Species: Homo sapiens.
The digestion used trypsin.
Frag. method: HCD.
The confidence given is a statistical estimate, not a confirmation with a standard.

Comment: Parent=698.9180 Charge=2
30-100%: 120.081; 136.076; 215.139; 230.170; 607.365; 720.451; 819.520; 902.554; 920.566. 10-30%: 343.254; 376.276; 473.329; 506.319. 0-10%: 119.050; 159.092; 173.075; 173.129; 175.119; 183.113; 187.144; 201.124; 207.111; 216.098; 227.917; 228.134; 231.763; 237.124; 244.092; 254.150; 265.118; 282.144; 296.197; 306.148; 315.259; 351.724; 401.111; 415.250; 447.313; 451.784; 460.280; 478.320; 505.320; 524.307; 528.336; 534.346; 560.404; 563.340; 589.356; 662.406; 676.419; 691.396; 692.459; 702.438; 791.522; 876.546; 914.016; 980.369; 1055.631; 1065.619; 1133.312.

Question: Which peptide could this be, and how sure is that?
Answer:
1. [TMT6plex]-LYTLVTYVPV (prob. 0.99)

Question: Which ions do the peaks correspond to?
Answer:
ion	m/z
y2 +PV	215.139
b1 +[TMT6plex]-L	343.254
b2 +Y	506.319
b3 +T	607.365
b4 +L	720.451
b5 +V	819.520
b6 +T	920.566
y3-18	296.197
b3-18	589.356
b4-18	702.438
b6-18	902.554
b7-18	1065.619
a1	315.259
a2	478.320
a4	692.459
a5	791.522
internal-VT-28	173.129
internal-VT-18	183.113
internal-VT	201.124
internal-YT-28	237.124
internal-YT	265.118
Imm-Y	136.076
intact tag	230.170

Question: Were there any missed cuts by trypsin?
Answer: There are none.